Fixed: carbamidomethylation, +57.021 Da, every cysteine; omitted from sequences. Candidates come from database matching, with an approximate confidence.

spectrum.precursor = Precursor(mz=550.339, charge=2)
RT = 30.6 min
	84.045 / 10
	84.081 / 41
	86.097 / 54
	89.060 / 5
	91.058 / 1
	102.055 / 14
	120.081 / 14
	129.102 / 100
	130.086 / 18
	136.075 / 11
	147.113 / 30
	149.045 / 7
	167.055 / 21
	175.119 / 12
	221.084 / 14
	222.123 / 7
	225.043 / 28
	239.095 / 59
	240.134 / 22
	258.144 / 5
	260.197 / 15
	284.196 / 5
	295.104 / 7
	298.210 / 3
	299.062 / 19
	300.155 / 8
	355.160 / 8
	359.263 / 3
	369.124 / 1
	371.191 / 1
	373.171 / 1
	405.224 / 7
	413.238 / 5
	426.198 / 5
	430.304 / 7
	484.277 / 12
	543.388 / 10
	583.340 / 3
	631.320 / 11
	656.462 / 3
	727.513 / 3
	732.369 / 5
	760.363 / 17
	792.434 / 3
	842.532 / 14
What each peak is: 84.05 [immonium E-H2O] | 84.08 [immonium K-NH3] | 86.10 [immonium L/I] | 102.06 [a_1] | 129.10 [y_1-H2O] | 130.09 [y_1-NH3] | 147.11 [y_1] | 240.13 [b_2-H2O] | 258.14 [b_2] | 260.20 [y_2] | 284.20 [internal LAV] | 298.21 [internal AIL] | 300.16 [internal DAI] | 355.16 [b_3-H2O] | 359.26 [y_3] | 373.17 [b_3] | 413.24 [internal DAIL] | 426.20 [b_4-H2O] | 430.30 [y_4] | 543.39 [y_5] | 656.46 [y_6] | 727.51 [y_7] | 842.53 [y_8]
Likeliest peptide: EKDAILAVIK
Certainty: 0.99
Close rivals: none
PTMs: none | Chemical formula: C50H90N12O15 | Backbone bonds with an ion: 8 of 9 | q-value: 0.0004 | Source protein: Malic enzyme (LMXM_24_0761, E9AWR7) | Location: 545-554 | Organism: Leishmania mexicana | Stretches of unproven order: E1-K2
Looks chimeric with: RFTPEEVSAM[Oxidation]VLQK, 3+, precursor 550.96. Ions: 405.22 [b_3] | 631.32 [b_5] | 760.36 [b_6] | 792.43 [y_7]

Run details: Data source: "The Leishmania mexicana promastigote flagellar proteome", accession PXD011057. The sample comes from Leishmania mexicana MHOM/GT/2001/U1103. Conditions of this sample: run type: fraction series; time: promastigote stage; material: deflagellated cell bodies; extract: detergent-soluble (1% octylglucoside supernatant); fraction: gel slice 3. The enzyme used for digestion was trypsin. Acquisition instrument: Q Exactive.